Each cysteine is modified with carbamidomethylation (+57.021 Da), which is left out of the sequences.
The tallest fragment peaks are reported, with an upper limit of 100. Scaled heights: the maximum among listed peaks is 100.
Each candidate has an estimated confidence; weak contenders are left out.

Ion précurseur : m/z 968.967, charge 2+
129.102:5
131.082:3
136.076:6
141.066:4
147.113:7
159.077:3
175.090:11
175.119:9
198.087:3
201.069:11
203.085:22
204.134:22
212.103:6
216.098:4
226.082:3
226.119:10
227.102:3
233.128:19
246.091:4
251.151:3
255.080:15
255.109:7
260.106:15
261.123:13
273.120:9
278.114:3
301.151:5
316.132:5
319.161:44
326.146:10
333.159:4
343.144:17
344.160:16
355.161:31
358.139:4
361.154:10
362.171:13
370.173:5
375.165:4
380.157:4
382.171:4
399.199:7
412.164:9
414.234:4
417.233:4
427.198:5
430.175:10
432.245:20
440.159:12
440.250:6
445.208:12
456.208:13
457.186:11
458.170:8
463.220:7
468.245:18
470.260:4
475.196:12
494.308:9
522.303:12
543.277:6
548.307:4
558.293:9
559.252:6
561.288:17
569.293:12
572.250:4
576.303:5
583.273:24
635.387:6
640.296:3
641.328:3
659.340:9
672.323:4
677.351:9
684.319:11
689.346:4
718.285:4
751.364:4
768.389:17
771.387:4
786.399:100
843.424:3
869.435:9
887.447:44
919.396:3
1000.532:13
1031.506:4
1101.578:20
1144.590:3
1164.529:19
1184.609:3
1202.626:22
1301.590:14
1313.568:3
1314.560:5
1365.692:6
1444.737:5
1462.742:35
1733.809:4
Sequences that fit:
1. MAGTNPYTTITPQEIN[+0.9840]GK | firm
Chemical formula: C83H133N21O30S; Backbone bonds with an ion: 16 of 17; Residues whose order the peaks leave open: M1-A2
Peak annotations: 129.10 y1-H2O; 131.08 int. GT-CO; 136.08 immonium Y; 141.07 int. GT-H2O; 147.11 y1; 159.08 int. GT; 175.09 a2; 198.09 int. TN-H2O; 203.09 b2; 204.13 y2; 212.10 int. NP; 216.10 int. TN; 226.12 int. PQ; 233.13 int. PY-CO; 255.11 int. GTN-H2O; 260.11 b3; 261.12 int. PY; 273.12 int. GTN; 301.15 y3-H2O; 319.16 y3; 333.16 a4; 343.14 b4-H2O; 344.16 int. PYT-H2O; 355.16 int. PQE; 361.15 b4; 362.17 int. PYT; 370.17 int. GTNP; 375.17 int. NPY; 414.23 y4-H2O; 417.23 int. TTIT; 432.25 y4; 440.25 int. ITPQ; 456.21 int. TPQE; 457.19 b5-H2O; 458.17 b5-NH3; 463.22 int. PYTT; 468.25 int. PQEI; 475.20 b5; 543.28 y5-H2O; 561.29 y5; 572.25 b6; 576.30 int. PYTTI; 583.27 int. PQEIN[+0.9840]; 640.30 int. PQEIN[+0.9840]G; 672.32 y6-NH3; 677.35 int. PYTTIT; 689.35 y6; 718.29 b7-NH3; 768.39 y7-H2O; 786.40 y7; 869.44 y8-H2O; 887.45 y8; 919.40 b9-H2O; 1000.53 y9; 1101.58 y10; 1184.61 y11-H2O; 1202.63 y11; 1365.69 y12; 1444.74 y13-H2O; 1462.74 y13; 1733.81 b16

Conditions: Species: Homo sapiens. Experimental condition: clinical group: histologically normal; time: adult; material: CD4+ T cells; extract: basic reversed-phase peptide fractionation; method: basic reversed-phase fractionation, LTQ Orbitrap Elite; fraction: 03. Fragmentation type: HCD.